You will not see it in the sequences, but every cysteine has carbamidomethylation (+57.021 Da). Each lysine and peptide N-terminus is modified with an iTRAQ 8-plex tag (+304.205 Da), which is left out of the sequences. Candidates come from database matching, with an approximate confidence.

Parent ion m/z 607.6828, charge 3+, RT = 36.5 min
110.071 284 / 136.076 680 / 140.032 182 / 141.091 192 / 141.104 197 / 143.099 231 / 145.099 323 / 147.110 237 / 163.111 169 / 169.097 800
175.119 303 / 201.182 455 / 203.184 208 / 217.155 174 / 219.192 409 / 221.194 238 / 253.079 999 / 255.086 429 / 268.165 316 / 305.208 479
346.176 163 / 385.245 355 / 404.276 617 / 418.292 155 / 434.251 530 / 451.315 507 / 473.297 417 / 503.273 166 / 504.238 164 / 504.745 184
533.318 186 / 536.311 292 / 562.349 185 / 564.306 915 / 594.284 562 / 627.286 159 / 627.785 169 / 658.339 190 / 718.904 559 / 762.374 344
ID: ECPALEKPAVV
Conf.: secure
Competing matches: -
Mods: only the fixed ones
Molecular formula: C67[13C]14H137N19[15N]2O23S
Calculated mass: 1820.0327 Da
Mass error: -3.4 ppm
Intensity explained: 18%
Bonds covered: 5 of 10
Taxon: Penaeus vannamei
Fragment ions: y2 (217.155), y4 (385.245), b1 (434.251), b2 (594.284), b7^2+ (718.904), b4 (762.374)

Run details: Species sampled: Penaeus vannamei. The sample: material: hepatopancreas; treatment: white spot syndrome virus infection; time: 12 h post infection. Cleaved with trypsin. Run on Q Exactive HF.